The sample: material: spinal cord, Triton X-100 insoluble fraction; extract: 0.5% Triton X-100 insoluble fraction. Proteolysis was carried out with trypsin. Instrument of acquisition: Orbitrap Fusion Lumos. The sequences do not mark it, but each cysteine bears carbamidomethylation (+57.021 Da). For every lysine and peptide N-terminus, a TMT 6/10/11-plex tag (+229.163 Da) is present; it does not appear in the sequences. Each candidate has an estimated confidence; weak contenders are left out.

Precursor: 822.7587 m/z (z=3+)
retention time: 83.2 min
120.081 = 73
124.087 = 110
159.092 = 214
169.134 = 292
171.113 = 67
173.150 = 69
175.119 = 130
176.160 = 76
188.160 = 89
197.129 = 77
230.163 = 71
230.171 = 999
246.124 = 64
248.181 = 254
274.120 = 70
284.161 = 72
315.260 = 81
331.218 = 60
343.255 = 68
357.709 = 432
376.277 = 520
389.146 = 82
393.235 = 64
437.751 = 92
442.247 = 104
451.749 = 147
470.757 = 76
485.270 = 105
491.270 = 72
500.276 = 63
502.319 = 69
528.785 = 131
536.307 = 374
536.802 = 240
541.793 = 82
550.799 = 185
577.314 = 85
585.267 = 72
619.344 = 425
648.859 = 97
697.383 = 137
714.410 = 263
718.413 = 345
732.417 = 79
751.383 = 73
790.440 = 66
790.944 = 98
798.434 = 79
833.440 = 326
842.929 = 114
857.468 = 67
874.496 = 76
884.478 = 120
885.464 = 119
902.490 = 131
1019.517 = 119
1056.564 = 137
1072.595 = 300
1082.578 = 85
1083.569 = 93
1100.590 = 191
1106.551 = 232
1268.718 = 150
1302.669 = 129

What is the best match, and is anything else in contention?
NRVDTSPTPVSWDVM(+15.99)CK (99%)

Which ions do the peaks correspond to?
y1: 376.277
y2: 536.307
b4: 714.410
b4^2: 357.709
b6: 902.490
b6^2: 451.749
b7^2: 500.276
b8: 1100.590
b8^2: 550.799
b10^2: 648.859
b13^2: 842.929
y3-CH4SO: 619.344
y4-CH4SO: 718.413
y5-CH4SO: 833.440
y6-CH4SO: 1019.517
y7-CH4SO: 1106.551
y9-CH4SO: 1302.669
b4-NH3: 697.383
b5-NH3: 798.434
b6-H2O: 884.478
b6-NH3: 885.464
b7-H2O^2: 491.270
b8-H2O: 1082.578
b8-NH3: 1083.569
b8-H2O^2: 541.793
a6: 874.496
a8: 1072.595
int PVS: 284.161
int SWD: 389.146
int PVSWD: 585.267
immonium W: 159.092
intact tag: 230.171